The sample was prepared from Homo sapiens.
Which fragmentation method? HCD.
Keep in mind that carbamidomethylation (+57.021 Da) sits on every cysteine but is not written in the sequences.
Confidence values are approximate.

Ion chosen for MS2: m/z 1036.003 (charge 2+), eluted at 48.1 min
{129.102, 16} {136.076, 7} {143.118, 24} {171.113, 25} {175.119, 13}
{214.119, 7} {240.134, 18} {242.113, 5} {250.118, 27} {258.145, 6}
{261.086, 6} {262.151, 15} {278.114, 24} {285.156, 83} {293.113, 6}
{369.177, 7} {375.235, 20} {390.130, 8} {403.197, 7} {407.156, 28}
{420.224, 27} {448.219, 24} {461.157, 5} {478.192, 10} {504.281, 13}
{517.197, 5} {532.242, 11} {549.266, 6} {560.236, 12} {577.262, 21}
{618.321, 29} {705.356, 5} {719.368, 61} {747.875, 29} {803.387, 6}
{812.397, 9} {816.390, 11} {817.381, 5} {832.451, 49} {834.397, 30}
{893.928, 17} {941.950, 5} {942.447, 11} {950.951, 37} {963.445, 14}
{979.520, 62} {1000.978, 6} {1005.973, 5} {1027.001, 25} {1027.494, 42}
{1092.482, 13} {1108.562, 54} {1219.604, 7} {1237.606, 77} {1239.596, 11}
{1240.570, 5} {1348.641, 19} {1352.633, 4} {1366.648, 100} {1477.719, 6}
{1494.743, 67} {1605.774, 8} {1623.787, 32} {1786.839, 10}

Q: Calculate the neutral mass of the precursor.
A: In daltons, 2069.991, from (m/z − 1.00728) × 2.

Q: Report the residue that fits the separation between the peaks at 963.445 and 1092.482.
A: Subtraction gives 129.037, which matches the residue mass of glutamate (E) (129.043).

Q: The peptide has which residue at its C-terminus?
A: Arginine, symbol R.

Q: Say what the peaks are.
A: 175.119 [y1+], 262.151 [y2+], 375.235 [y3+], 504.281 [y4+], 618.321 [y5+], 719.368 [y6+], 832.451 [y7+], 979.520 [y8+], 1108.562 [y9+], 1237.606 [y10+], 1366.648 [y11+], 1494.743 [y12+], 747.875 [y12++], 1623.787 [y13+], 812.397 [y13++], 1786.839 [y14+], 893.928 [y14++], 950.951 [y15++], 171.113 [b2+], 285.156 [b3+], 448.219 [b4+], 577.262 [b5+], 705.356 [b6+], 834.397 [b7+], 963.445 [b8+], 1092.482 [b9+], 1352.633 [b11+], 1219.604 [y10-H2O+], 1348.641 [y11-H2O+], 1477.719 [y12-NH3+], 1605.774 [y13-H2O+], 803.387 [y13-H2O++], 941.950 [y15-H2O++], 560.236 [b5-NH3+], 816.390 [b7-H2O+], 143.118 [a2+], 420.224 [a4+], 549.266 [a5+], 1027.001 [precursor-H2O++], 1027.494 [precursor-NH3++], 214.119 [VN internal], 240.134 [EK-H2O internal], 250.118 [NY-CO internal], 258.145 [EK internal], 278.114 [NY internal], 293.113 [YE internal], 407.156 [NYE internal], 136.076 [imm(Y)], 942.447 [y15-H2O++ iso1]

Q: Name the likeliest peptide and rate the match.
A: AVNYEKEEEFLTNELSR
Reliability: confident, 99%

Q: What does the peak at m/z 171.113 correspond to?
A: m/z 171.113 is b2+: the first 2 residues (AV), charge 1+.

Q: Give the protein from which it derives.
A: Coiled-coil domain-containing protein 6 (CCDC6, Q16204), residues 131 to 147.